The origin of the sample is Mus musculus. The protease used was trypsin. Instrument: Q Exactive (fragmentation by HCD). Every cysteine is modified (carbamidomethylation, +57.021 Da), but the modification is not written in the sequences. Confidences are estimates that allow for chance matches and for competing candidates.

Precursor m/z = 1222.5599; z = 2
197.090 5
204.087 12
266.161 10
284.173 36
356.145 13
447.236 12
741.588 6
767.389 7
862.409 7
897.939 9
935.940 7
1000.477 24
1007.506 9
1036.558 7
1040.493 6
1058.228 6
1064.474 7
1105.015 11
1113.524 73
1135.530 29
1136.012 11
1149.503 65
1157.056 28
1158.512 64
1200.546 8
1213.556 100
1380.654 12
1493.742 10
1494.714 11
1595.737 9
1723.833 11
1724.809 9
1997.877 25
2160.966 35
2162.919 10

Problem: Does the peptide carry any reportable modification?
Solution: None.

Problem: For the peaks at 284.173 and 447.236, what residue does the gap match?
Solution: A residue mass of 163.063, that of tyrosine (Y), matches the observed gap of 163.063.

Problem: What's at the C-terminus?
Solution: Lysine, written K.

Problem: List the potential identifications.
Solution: MSPEEFTEIMNQREQFYHK
Conf.: confident, 99%

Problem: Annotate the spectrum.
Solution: y2-H2O (266.161); y2 (284.173); PEE internal (356.145); y3 (447.236); y13++ (862.409); y14++ (935.940); y15++ (1000.477); y7 (1007.506); b9 (1064.474); y17-NH3++ (1105.015); y17++ (1113.524); b18++ (1149.503); y18++ (1157.056); parent-H2O++ (1213.556); y10 (1380.654); y11 (1493.742); y13 (1723.833); b16 (1997.877); b17 (2160.966)

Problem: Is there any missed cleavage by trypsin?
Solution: The count is 1, after R13.

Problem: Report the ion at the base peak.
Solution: What appears at m/z 1213.556 is parent-H2O++, namely the whole peptide after loss of water.

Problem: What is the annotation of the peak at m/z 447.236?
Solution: The annotation at m/z 447.236 is y3, which stands for the last 3 residues (YHK), charge 1+.